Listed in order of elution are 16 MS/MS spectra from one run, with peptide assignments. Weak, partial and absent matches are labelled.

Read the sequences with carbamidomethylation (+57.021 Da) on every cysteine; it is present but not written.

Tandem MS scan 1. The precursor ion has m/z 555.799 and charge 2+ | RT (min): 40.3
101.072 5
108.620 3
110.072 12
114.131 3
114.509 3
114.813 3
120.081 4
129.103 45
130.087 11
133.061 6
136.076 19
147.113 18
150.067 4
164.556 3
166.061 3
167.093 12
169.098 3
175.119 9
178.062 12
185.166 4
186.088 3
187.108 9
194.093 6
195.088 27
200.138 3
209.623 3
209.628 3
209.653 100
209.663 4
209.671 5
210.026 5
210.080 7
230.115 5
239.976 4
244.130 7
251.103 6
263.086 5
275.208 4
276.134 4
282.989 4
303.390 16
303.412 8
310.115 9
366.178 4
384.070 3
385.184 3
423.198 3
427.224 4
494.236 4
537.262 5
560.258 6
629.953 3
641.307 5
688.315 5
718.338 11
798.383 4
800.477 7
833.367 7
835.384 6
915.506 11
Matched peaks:
147.113  y1 +K
275.208  y2 +K
800.477  y6
915.506  y7 +D
195.088  b2 +GH
310.115  b3 +D
423.198  b4 +L
560.258  b5 +H
688.315  b6 +Q
835.384  b7 +F
129.103  y1-H2O
130.087  y1-NH3
167.093  a2
366.178  HDL internal
494.236  DLHQ internal
101.072  immonium Q
110.072  immonium H
120.081  immonium F
ID: GHDLHQFKK as its M+1 isotope (0.99)
Modifications: none
Formula: C50H76N16O13
Monoisotopic mass: 1108.5778 Da
Matched intensity: 37%
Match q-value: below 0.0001

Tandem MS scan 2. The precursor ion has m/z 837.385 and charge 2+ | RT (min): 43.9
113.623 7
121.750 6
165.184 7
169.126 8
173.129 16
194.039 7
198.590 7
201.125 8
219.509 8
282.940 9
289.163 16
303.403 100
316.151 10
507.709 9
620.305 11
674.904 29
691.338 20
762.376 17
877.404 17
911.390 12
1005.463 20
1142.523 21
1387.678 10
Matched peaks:
289.163  y3 +GGR
911.390  y8
762.376  b6
ID: EELFDKMCM[Oxidation]ALGGR as its M+1 isotope (0.30); else EELFDKM[Oxidation]CMALGGR as its M+1 isotope (0.25)
The doubt is over which residue is modified.

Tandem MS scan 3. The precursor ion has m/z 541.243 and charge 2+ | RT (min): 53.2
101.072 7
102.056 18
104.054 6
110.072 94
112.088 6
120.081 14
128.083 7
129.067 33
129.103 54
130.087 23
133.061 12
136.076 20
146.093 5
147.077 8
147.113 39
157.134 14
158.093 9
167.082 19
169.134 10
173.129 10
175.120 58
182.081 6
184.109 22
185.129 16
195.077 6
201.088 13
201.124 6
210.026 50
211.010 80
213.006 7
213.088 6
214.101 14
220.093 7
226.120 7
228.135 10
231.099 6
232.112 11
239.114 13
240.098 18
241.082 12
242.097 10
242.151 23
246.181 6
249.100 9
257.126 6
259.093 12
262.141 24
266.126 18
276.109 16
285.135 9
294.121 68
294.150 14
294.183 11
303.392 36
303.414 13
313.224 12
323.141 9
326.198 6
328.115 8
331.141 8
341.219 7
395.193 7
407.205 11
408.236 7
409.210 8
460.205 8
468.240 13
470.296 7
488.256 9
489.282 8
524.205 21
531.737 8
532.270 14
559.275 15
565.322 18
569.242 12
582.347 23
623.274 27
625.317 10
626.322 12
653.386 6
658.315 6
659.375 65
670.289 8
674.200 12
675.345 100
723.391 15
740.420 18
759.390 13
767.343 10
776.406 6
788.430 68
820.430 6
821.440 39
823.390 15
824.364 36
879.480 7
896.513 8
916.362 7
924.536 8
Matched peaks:
147.113  y1 +K
294.150  y2 +M[Oxidation]
524.205  y4 +DD
623.274  y5 +V
823.390  y7 +SL
259.093  b2 +EE
129.103  y1-H2O
130.087  y1-NH3
460.205  y4-CH4SO
559.275  y5-CH4SO
759.390  y7-CH4SO
241.082  b2-H2O
328.115  b3-H2O
102.056  a1
231.099  a2
104.054  immonium M
ID: EESLVDDM[Oxidation]K (0.80)

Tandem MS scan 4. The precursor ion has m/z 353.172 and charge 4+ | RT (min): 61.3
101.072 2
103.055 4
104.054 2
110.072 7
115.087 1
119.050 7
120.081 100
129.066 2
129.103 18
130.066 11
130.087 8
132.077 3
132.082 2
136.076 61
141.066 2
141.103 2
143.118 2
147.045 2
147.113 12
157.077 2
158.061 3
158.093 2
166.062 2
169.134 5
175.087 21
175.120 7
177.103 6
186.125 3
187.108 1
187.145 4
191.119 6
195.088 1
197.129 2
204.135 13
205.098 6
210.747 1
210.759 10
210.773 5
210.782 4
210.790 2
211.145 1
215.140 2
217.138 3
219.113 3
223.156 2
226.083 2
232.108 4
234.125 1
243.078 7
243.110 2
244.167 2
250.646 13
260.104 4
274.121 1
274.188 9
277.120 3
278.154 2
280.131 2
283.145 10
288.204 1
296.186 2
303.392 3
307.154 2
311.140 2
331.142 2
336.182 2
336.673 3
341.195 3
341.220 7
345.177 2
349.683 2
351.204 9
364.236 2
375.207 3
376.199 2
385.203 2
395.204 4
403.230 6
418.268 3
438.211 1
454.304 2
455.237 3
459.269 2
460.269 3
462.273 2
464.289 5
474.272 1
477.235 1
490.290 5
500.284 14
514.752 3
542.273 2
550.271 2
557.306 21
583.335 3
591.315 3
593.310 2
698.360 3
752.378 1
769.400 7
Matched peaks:
147.113  y1 +K
204.135  y2 +G
341.195  y3 +H
455.237  y4 +N
583.335  y5 +K
698.360  y6 +D
349.683  y6^2+
769.400  y7 +A
385.203  y7^2+
514.752  y9^2+ +GW[Oxidation]
550.271  y10^2+ +A
311.140  b2 +YF
129.103  y1-H2O
130.087  y1-NH3
186.125  y2-H2O
187.108  y2-NH3
438.211  y4-NH3
752.378  y7-NH3
376.199  y7-H2O^2+
477.235  y8-H2O^2+
283.145  a2
101.072  AG-CO internal
129.066  AG internal
191.119  FA-CO internal
195.088  HG internal
219.113  FA internal
232.108  GW[Oxidation]-CO internal
260.104  GW[Oxidation] internal
274.121  W[Oxidation]A internal
331.142  AGW[Oxidation] internal
110.072  immonium H
120.081  immonium F
136.076  immonium Y
ID: YFAGW[Oxidation]ADKNHGK (0.75)

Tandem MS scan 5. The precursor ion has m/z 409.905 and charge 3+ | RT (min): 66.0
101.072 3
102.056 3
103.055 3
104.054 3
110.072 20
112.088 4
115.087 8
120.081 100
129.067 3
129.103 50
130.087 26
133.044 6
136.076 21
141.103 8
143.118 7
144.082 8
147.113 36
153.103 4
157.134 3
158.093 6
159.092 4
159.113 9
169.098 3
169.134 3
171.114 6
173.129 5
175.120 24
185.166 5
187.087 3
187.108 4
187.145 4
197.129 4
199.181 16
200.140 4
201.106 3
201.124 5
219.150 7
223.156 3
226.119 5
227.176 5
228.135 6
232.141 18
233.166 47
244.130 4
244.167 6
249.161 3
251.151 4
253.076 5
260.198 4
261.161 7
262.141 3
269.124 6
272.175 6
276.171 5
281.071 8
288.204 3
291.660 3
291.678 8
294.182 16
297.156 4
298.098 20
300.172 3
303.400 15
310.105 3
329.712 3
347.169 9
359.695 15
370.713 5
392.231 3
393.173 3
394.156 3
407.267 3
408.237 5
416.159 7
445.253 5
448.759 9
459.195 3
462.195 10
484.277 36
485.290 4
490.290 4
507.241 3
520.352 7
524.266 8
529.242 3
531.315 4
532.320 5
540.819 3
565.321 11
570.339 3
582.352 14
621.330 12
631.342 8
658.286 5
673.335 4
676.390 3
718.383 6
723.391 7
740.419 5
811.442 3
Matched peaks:
175.120  y1 +R
582.352  y5
291.678  y5^2+
740.419  y7 +SA
370.713  y7^2+
448.759  y9^2+ +GV
484.277  y10^2+ +A
540.819  y11^2+ +I
261.161  b2 +FI
158.093  y1-NH3
565.321  y5-NH3
723.391  y7-NH3
233.166  a2
226.119  GVS-H2O internal
228.135  AGV internal
244.130  GVS internal
408.237  PPGR internal
112.088  immonium R-NH3
120.081  immonium F
ID: FIAGVSAPPGRR (0.99)
Modifications: none
Formula: C55H90N18O14
Monoisotopic mass: 1226.6884 Da
Matched intensity: 34%
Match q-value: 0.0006

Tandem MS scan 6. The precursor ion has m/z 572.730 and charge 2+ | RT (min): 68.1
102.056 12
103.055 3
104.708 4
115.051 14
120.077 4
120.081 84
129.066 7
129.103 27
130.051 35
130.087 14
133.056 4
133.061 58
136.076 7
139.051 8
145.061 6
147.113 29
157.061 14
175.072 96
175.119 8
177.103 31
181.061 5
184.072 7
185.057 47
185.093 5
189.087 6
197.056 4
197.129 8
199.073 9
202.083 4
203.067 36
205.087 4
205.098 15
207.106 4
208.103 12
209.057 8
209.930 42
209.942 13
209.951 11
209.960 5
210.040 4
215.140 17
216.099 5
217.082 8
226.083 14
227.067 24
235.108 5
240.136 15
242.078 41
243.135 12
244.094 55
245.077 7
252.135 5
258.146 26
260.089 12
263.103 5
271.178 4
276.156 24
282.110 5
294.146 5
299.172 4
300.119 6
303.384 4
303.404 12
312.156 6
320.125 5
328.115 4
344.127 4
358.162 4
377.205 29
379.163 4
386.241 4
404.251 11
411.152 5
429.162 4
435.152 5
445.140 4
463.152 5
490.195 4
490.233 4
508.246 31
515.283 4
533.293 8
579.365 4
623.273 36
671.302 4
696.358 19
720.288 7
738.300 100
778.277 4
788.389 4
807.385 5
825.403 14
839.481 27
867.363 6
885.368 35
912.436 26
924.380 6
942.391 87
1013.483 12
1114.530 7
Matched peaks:
147.113  y1 +K
276.156  y2 +E
377.205  y3 +T
508.246  y4 +M
623.273  y5 +D
738.300  y6 +D
885.368  y7 +F
942.391  y8 +G
203.067  b2 +DS
260.089  b3 +G
129.103  y1-H2O
130.087  y1-NH3
258.146  y2-H2O
490.233  y4-H2O
720.288  y6-H2O
867.363  y7-H2O
924.380  y8-H2O
185.057  b2-H2O
242.078  b3-H2O
175.072  a2
145.061  SG internal
177.103  GF-CO internal
205.098  GF internal
235.108  FD-CO internal
263.103  FD internal
320.125  GFD internal
435.152  GFDD internal
463.152  DDMT internal
102.056  immonium E
120.081  immonium F
ID: DSGFDDMTEK (0.99)
Modifications: none
Formula: C46H69N11O21S
Monoisotopic mass: 1143.4390 Da
Matched intensity: 55%
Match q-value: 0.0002

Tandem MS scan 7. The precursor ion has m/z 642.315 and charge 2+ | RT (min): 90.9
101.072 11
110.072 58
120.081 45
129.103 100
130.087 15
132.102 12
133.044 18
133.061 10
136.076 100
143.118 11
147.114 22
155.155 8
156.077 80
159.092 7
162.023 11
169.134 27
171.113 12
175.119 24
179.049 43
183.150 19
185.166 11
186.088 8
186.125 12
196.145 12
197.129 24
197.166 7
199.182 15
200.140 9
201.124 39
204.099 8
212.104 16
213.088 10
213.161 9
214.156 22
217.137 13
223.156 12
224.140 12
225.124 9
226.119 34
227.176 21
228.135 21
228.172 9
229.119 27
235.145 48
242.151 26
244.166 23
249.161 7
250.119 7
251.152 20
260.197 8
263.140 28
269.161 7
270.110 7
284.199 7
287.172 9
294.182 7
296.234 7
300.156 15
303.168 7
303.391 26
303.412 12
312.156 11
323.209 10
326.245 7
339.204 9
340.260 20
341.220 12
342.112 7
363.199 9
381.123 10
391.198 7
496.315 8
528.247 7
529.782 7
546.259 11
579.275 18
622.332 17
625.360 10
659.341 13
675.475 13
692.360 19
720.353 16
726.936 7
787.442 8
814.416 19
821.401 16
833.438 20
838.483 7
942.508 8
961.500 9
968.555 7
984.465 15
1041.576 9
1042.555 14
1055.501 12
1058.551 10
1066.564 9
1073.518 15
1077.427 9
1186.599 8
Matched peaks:
175.119  y1 +R
363.199  y3 +TS
579.275  y5 +TD
692.360  y6 +L
821.401  y7 +E
984.465  y8 +Y
1055.501  y9 +A
229.119  b2 +DL
300.156  b3 +A
201.124  a2
136.076  immonium Y
ID: DLAYELTDTSR (0.90)
Modifications: none
Formula: C54H86N14O22
Monoisotopic mass: 1282.6041 Da
Matched intensity: 17%
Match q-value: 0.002

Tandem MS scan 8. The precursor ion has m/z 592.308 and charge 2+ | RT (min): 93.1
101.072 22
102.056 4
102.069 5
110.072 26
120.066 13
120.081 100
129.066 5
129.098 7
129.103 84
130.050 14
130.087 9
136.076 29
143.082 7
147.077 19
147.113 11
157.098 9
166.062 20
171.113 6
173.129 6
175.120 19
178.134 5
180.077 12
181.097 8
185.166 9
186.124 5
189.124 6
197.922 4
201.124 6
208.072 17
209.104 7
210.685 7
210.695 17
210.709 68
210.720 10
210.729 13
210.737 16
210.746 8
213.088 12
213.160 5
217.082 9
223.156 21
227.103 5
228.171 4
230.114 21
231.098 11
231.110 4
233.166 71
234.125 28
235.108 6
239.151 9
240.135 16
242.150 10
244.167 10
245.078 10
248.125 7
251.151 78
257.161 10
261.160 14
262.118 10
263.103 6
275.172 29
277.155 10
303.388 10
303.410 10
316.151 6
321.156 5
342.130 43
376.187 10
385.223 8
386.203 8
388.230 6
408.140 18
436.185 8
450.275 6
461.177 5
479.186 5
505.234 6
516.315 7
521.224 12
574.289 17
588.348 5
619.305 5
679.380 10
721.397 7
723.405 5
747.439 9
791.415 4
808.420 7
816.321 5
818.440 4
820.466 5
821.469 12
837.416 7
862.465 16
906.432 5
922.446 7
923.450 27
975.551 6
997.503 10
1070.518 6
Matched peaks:
147.077  y1 +Q
275.172  y2 +K
516.315  y4 +LQ
679.380  y5 +Y
808.420  y6 +E
923.450  y7 +D
1070.518  y8 +F
261.160  b2 +LF
376.187  b3 +D
505.234  b4 +E
129.066  y1-H2O
130.050  y1-NH3
257.161  y2-H2O
385.223  y3-H2O
386.203  y3-NH3
906.432  y7-NH3
233.166  a2
408.140  DEY internal
521.224  DEYL internal
101.072  immonium Q
102.056  immonium E
120.081  immonium F
136.076  immonium Y
ID: LFDEYLQKQ (0.95)
Modifications: none
Formula: C55H82N12O17
Monoisotopic mass: 1182.5921 Da
Matched intensity: 32%
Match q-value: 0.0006

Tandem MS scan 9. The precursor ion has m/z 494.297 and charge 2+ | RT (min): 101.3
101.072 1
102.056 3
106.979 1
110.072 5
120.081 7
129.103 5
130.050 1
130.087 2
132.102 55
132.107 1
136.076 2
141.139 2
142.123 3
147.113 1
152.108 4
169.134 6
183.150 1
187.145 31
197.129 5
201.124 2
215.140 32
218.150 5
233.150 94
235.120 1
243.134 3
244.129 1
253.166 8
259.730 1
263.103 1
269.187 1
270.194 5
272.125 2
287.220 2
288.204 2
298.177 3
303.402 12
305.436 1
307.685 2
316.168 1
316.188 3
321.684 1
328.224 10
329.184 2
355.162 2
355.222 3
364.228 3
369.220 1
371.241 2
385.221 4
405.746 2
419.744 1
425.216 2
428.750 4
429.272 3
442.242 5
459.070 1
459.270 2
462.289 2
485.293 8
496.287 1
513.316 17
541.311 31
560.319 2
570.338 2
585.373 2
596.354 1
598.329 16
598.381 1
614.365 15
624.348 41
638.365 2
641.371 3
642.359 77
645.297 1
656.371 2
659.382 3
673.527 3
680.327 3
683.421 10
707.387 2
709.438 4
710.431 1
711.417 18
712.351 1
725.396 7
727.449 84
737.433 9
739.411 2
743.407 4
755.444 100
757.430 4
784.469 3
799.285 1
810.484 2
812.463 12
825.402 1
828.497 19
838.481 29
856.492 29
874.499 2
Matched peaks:
132.102  y1 +L
233.150  y2 +T
874.499  y8
270.194  b2 +LR
385.221  b3 +D
442.242  b4 +G
541.311  b5 +V
642.359  b6 +T
321.684  b6^2+
755.444  b7 +L
856.492  b8 +T
428.750  b8^2+
215.140  y2-H2O
328.224  y3-H2O
429.272  y4-H2O
253.166  b2-NH3
425.216  b4-NH3
624.348  b6-H2O
737.433  b7-H2O
369.220  b7-H2O^2+
838.481  b8-H2O
419.744  b8-H2O^2+
513.316  a5
614.365  a6
727.449  a7
828.497  a8
485.293  parent-H2O^2+
201.124  VT internal
272.125  DGV internal
298.177  TLT-H2O internal
316.188  TLT internal
ID: LRDGVTLTL (0.99)
Modifications: none
Formula: C43H78N12O14
Monoisotopic mass: 986.5760 Da
Matched intensity: 74%
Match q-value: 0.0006

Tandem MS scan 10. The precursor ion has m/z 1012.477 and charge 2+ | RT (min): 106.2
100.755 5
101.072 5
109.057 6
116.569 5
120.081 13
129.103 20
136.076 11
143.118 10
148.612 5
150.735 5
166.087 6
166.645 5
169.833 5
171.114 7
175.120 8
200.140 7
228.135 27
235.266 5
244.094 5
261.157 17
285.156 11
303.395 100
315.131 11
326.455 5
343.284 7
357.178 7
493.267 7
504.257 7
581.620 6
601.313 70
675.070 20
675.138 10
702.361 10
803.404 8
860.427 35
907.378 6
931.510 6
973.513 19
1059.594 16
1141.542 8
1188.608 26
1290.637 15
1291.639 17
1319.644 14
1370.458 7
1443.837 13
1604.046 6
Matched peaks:
261.157  y3 +GGK
504.257  y5 +GW
601.313  y6 +P
702.361  y7 +T
803.404  y8 +T
860.427  y9 +G
973.513  y10 +I
1188.608  y12 +SQ
1319.644  y13 +M
228.135  b2 +IN
357.178  b3 +E
129.103  y1-H2O
200.140  a2
143.118  IG-CO internal
171.114  IG internal
244.094  NE internal
315.131  NEA internal
101.072  immonium Q
136.076  immonium Y
ID: INEANYMSQIGTTPGWGGK (0.90)
Modifications: none
Formula: C88H134N24O29S
Monoisotopic mass: 2022.9469 Da
Matched intensity: 49%
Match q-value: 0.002

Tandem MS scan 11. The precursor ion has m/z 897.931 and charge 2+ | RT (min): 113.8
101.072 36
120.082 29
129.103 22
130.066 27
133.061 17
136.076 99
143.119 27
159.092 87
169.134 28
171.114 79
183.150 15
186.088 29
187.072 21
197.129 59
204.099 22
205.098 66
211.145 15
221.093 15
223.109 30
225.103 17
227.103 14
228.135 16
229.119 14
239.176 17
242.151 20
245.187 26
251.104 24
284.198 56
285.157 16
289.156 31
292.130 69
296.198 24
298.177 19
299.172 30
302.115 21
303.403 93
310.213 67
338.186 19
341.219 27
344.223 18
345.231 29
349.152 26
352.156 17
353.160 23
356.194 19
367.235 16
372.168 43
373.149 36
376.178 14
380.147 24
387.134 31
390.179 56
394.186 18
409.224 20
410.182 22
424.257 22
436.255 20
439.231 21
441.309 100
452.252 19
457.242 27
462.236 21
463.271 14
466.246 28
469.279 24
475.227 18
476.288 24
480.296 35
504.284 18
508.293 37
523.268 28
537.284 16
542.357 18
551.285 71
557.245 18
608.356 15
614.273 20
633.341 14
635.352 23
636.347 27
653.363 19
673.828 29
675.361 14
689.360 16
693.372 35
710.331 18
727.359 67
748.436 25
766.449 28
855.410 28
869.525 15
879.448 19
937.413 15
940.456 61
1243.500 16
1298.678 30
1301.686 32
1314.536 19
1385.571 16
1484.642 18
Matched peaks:
133.061  y1 +N
204.099  y2 +A
390.179  y3 +W
940.456  y8
171.114  b2 +AV
284.198  b3 +L
469.279  b5 +AN
855.410  b8 +PEC
186.088  y2-H2O
187.072  y2-NH3
372.168  y3-H2O
373.149  y3-NH3
452.252  b5-NH3
143.119  a2
101.072  immonium Q
159.092  immonium W
ID: AVLANPECPPQIDWAN (0.90)
Modifications: only the fixed ones
Formula: C79H119N21O25S
Monoisotopic mass: 1793.8407 Da
Matched intensity: 22%
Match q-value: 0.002

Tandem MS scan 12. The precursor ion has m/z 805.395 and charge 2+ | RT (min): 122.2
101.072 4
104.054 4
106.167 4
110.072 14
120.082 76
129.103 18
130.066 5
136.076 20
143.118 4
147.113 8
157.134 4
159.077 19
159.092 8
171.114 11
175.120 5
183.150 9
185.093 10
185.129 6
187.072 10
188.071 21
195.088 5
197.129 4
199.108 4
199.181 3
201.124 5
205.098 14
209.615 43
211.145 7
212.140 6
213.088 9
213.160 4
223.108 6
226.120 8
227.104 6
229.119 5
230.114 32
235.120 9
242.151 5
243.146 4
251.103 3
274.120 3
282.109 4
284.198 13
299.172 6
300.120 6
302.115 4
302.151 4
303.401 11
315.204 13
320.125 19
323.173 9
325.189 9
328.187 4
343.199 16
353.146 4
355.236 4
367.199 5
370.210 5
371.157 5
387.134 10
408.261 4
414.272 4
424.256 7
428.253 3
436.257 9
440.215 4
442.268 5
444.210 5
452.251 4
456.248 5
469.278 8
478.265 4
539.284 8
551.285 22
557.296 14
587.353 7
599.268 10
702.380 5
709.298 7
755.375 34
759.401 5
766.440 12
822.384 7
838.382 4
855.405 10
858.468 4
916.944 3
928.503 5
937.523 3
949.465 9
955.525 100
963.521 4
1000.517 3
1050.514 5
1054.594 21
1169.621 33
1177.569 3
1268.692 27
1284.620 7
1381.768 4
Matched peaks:
205.098  y1 +W
320.125  y2 +D
755.375  y6
171.114  b2 +AV
284.198  b3 +L
355.236  b4 +A
469.278  b5 +N
855.405  b8 +PEC
1177.569  b11 +PPQ
302.115  y2-H2O
452.251  b5-NH3
838.382  b8-NH3
143.118  a2
101.072  immonium Q
159.092  immonium W
ID: AVLANPECPPQIDW (0.90)
Modifications: only the fixed ones
Formula: C72H108N18O22S
Monoisotopic mass: 1608.7606 Da
Matched intensity: 14%
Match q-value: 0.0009

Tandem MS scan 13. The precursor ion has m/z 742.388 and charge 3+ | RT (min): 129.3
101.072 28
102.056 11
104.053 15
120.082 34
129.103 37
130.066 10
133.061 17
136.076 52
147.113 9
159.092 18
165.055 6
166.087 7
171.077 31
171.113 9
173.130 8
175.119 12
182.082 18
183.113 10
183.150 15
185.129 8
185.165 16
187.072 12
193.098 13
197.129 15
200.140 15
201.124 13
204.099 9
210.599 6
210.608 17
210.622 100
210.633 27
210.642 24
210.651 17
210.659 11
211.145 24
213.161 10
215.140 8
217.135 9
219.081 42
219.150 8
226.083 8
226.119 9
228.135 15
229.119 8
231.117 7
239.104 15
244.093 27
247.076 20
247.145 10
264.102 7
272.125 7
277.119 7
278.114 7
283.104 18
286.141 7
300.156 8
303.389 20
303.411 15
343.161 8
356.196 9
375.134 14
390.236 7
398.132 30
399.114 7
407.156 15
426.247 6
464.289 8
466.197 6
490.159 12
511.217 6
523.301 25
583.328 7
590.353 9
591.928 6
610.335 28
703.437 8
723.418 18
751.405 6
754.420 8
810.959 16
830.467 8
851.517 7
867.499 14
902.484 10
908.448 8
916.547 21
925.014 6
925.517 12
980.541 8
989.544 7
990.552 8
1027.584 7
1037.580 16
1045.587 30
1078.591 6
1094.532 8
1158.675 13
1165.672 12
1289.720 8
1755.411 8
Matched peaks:
175.119  y1 +R
426.247  y4 +PGP
523.301  y5 +P
610.335  y6 +S
723.418  y7 +I
851.517  y8 +K
1037.580  y10 +AD
1165.672  y11 +K
754.420  y14^2+ +NDL
810.959  y15^2+ +L
867.499  y16^2+ +I
925.014  y17^2+ +D
247.076  b2 +DM
375.134  b3 +Q
490.159  b4 +D
980.541  y18-NH3^2+
219.081  a2
101.072  immonium Q
104.053  immonium M
925.517  y17^2+ isotope
ID: DMQDILNDLKADKISPPGPR as its M+2 isotope (0.99)
Modifications: none
Formula: C95H159N27O32S
Monoisotopic mass: 2222.1365 Da
Matched intensity: 22%
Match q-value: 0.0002

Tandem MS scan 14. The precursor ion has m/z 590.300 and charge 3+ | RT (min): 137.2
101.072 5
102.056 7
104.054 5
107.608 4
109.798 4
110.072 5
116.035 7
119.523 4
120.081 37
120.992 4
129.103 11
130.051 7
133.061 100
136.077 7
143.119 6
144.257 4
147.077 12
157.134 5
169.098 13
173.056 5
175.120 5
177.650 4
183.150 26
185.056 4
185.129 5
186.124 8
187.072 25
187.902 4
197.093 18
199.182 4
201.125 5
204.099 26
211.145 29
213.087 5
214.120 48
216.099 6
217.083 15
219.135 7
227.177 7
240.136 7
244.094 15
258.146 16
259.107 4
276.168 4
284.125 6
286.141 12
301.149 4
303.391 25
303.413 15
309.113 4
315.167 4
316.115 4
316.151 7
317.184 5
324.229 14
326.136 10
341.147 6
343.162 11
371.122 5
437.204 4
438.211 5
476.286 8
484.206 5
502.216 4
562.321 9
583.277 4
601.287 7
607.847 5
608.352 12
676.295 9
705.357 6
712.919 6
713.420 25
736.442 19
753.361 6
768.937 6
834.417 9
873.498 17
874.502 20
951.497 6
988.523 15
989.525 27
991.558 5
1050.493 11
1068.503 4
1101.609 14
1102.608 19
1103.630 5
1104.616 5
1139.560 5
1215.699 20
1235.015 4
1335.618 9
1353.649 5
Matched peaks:
133.061  y1 +N
204.099  y2 +A
317.184  y3 +L
173.056  b2 +DG
286.141  b3 +I
502.216  b5 +SE
601.287  b6 +V
1353.649  b13
116.035  y1-NH3
187.072  y2-NH3
484.206  b5-H2O
583.277  b6-H2O
1335.618  b13-H2O
258.146  a3
216.099  GGT internal
315.167  GGTV internal
316.151  SEV internal
102.056  immonium E
120.081  immonium F
ID: DGISEVFDKFGGTVLAN (0.99)
Modifications: none
Formula: C79H121N19O27
Monoisotopic mass: 1767.8679 Da
Matched intensity: 29%
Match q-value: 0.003

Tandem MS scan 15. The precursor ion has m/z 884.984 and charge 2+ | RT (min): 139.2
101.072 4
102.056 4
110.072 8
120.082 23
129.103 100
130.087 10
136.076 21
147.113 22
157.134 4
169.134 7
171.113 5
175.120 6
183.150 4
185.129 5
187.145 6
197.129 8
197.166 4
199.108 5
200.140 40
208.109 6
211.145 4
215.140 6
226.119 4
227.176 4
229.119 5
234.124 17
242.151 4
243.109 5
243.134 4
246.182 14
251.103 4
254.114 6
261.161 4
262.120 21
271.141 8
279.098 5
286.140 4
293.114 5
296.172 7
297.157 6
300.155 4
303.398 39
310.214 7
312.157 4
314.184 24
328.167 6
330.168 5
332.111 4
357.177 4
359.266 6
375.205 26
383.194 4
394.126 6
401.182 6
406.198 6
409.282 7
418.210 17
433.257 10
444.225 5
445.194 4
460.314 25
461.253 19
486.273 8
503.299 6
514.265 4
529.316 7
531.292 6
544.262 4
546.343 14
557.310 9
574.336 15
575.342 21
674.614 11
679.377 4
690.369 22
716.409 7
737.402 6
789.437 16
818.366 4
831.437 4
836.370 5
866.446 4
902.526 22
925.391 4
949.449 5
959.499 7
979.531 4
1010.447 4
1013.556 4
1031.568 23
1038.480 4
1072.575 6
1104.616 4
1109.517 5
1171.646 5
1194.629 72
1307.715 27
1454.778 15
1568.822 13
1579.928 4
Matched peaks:
147.113  y1 +K
246.182  y2 +V
359.266  y3 +L
460.314  y4 +T
575.342  y5 +D
690.369  y6 +D
789.437  y7 +V
902.526  y8 +L
1031.568  y9 +E
1194.629  y10 +Y
1307.715  y11 +I
1454.778  y12 +F
1568.822  y13 +N
200.140  b2 +AK
314.184  b3 +N
461.253  b4 +F
574.336  b5 +I
737.402  b6 +Y
866.446  b7 +E
979.531  b8 +L
129.103  y1-H2O
130.087  y1-NH3
1013.556  y9-H2O
296.172  b3-H2O
297.157  b3-NH3
444.225  b4-NH3
557.310  b5-NH3
531.292  b9-NH3^2+
433.257  a4
546.343  a5
187.145  TL-CO internal
197.129  TL-H2O internal
215.140  TL internal
234.124  NF-CO internal
243.134  EL internal
261.161  FI internal
262.120  NF internal
293.114  YE internal
312.157  DTL-H2O internal
330.168  DTL internal
332.111  DDT internal
375.205  NFI internal
406.198  IYE internal
445.194  DDTL internal
503.299  KNFI internal
102.056  immonium E
120.082  immonium F
136.076  immonium Y
ID: AKNFIYELVDDTLVK as its M+1 isotope (0.99)
Modifications: none
Formula: C82H130N18O25
Monoisotopic mass: 1766.9455 Da
Matched intensity: 71%
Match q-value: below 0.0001

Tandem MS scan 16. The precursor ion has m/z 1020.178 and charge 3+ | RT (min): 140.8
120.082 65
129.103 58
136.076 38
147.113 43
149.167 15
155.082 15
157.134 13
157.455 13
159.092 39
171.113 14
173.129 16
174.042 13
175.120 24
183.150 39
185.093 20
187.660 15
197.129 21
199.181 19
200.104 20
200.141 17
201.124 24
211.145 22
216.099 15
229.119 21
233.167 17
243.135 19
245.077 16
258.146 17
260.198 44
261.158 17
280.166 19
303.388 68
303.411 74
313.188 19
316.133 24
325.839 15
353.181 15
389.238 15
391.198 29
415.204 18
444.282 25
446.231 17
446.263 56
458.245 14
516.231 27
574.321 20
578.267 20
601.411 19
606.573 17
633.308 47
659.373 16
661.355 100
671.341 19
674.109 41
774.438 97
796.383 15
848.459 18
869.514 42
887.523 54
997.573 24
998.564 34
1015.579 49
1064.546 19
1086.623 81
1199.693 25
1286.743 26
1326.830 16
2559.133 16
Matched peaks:
147.113  y1 +K
260.198  y2 +L
389.238  y3 +E
446.263  y4 +G
574.321  y5 +Q
661.355  y6 +S
774.438  y7 +I
887.523  y8 +L
1015.579  y9 +Q
1086.623  y10 +A
1199.693  y11 +L
1286.743  y12 +S
633.308  b6
129.103  y1-H2O
869.514  y8-H2O
997.573  y9-H2O
998.564  y9-NH3
516.231  b5-H2O
173.129  SL-CO internal
185.093  PS internal
200.104  AQ internal
201.124  SL internal
216.099  SQ internal
243.135  EL internal
245.077  ED internal
313.188  LAQ internal
316.133  PSM internal
415.204  PSMV internal
578.267  PSMVY internal
120.082  immonium F
136.076  immonium Y
ID: FAPSMVYTEDSVVDETSLAQLISQGELK as its M+1 isotope (0.99)
Modifications: none
Formula: C134H213N31O48S
Monoisotopic mass: 3056.4900 Da
Matched intensity: 58%
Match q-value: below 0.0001

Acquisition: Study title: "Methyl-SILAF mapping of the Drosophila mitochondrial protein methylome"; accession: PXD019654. The sample under study is from Drosophila melanogaster. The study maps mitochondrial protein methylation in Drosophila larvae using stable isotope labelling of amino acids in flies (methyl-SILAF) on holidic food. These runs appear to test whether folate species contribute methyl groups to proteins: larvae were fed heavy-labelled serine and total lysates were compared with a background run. enzyme=trypsin. The technique used to fragment the peptides was HCD.